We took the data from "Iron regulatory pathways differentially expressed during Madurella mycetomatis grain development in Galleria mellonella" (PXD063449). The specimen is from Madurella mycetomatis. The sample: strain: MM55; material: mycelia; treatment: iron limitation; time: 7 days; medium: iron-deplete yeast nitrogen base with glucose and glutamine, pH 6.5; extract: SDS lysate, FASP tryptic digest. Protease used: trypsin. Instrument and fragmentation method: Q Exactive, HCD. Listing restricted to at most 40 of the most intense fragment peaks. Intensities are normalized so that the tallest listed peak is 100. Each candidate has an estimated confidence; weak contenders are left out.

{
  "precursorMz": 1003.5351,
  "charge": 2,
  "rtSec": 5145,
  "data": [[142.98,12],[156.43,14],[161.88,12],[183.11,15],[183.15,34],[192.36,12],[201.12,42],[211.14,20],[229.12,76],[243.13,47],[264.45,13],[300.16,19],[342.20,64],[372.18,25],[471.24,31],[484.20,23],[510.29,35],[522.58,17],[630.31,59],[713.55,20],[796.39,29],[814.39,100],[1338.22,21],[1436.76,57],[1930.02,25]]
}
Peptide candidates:
#1 VELEVPILGELPSPEDAAK, probability 90%
Calculated mass: 2005.0619 Da
Error: -3.1 ppm
Explained intensity: 77%
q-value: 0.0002
Source protein: Bouquet formation protein 4 (MMYC01_201582, A0A175WDB4)
Residues: 323-341
Neutral mass: 2005.056 Da
Assigned peaks: 183.15 (internal PI-CO), 201.12 (a2), 211.14 (internal PI), 229.12 (b2), 243.13 (internal EL), 300.16 (internal LGE), 342.20 (b3), 372.18 (internal ELE), 471.24 (b4), 484.20 (internal PEDAA), 510.29 (internal PILGE), 630.31 (y6), 814.39 (y8), 1436.76 (y14)